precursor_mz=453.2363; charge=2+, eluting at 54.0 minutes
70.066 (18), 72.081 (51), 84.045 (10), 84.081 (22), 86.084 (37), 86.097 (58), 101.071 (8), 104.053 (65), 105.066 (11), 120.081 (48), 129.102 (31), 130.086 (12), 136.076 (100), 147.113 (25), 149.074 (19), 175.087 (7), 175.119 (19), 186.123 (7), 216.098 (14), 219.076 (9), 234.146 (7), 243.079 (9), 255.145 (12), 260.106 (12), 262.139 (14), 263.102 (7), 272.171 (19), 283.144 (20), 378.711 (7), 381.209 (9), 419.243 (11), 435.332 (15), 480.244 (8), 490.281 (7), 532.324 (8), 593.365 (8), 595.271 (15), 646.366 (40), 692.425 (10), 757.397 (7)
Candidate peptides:
1) MQNLFPR (0.99)
Modifications: none | Elemental formula: C40H64N12O10S | Intensity explained: 42% | Protein match: Glycoside hydrolase, family 28 (PBR_0609, D8DZK3) | Taxon: Segatella baroniae | Precursor neutral mass: 904.458 Da | Order not shown by the fragments: M1-Q2
Labelled peaks: 175.119 [y1], 272.171 [y2], 419.243 [y3], 532.324 [y4], 646.366 [y5], 260.106 [b2], 255.145 [y2-NH3], 757.397 [y6-NH3], 243.079 [b2-NH3], 70.066 [Imm-P], 84.045 [Imm-Q-NH3], 86.097 [Imm-L/I], 101.071 [Imm-Q], 104.053 [Imm-M], 120.081 [Imm-F]

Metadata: Organism: Segatella baroniae B14. Conditions of this sample: strain: B14; material: cells; medium: M2-B. For digestion, trypsin was used. Mass spectrometer Q Exactive HF, fragmentation HCD.